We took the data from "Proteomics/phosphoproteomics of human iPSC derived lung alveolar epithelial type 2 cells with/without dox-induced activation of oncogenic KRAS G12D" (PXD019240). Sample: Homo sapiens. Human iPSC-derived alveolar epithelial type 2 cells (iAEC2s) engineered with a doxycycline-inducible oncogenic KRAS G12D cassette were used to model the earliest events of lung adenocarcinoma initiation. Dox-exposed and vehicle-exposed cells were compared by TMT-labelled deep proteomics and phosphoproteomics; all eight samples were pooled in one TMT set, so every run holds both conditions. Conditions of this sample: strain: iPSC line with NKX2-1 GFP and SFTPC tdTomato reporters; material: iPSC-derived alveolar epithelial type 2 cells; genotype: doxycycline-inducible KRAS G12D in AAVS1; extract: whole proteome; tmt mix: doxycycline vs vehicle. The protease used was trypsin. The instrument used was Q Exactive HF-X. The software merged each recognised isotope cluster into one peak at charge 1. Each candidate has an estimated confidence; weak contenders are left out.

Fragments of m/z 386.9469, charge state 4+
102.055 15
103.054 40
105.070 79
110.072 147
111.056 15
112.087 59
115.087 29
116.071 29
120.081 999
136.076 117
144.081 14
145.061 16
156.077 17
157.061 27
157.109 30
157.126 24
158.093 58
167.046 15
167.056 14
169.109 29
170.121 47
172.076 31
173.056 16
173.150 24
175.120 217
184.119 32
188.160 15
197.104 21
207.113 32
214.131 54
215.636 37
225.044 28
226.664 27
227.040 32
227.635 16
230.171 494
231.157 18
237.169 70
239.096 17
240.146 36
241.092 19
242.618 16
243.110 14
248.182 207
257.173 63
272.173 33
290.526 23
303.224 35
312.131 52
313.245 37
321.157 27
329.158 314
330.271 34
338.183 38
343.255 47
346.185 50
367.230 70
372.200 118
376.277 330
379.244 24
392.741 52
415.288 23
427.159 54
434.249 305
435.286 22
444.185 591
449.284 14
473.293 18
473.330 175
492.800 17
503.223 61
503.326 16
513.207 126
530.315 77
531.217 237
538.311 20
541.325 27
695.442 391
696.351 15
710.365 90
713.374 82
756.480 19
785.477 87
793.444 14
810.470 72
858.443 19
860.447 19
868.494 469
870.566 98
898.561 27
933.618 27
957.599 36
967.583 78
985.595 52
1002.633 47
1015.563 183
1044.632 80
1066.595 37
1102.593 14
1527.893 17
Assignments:
m/z 175.120: y1
m/z 338.183: y2
m/z 695.442: y3
m/z 810.470: y4
m/z 434.249: y5^2+
m/z 214.131: b2
m/z 329.158: b3
m/z 444.185: b4
m/z 531.217: b5
m/z 157.109: y1-H2O
m/z 158.093: y1-NH3
m/z 321.157: y2-NH3
m/z 793.444: y4-NH3
m/z 197.104: b2-NH3
m/z 312.131: b3-NH3
m/z 156.077: b3-H2O^2+
m/z 427.159: b4-NH3
m/z 513.207: b5-H2O
m/z 503.223: a5
m/z 145.061: int(GD-CO)
m/z 173.056: int(GD)
m/z 473.293: int(DK(tmt))
m/z 530.315: int(GDK(tmt))
m/z 112.087: imm(R-NH3)
m/z 120.081: imm(F)
m/z 136.076: imm(Y)
m/z 230.171: intact tag
Top hit: RGDDSFGDK(tmt)YR
Posterior probability: 99%
PTMs: a TMT 6/10/11-plex tag on K9 | Chemical formula: C63[13C]4H102N19[15N]O22 | Theoretical neutral mass: 1543.7582 Da | Precursor error: +0.2 ppm | Explained intensity: 53% | Bonds covered: 9 of 10 | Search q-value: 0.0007 | Protein match: Eukaryotic translation initiation factor 4B (EIF4B, P23588) | Residues: 215-225 | Order not fixed by the main ion series: R1-G2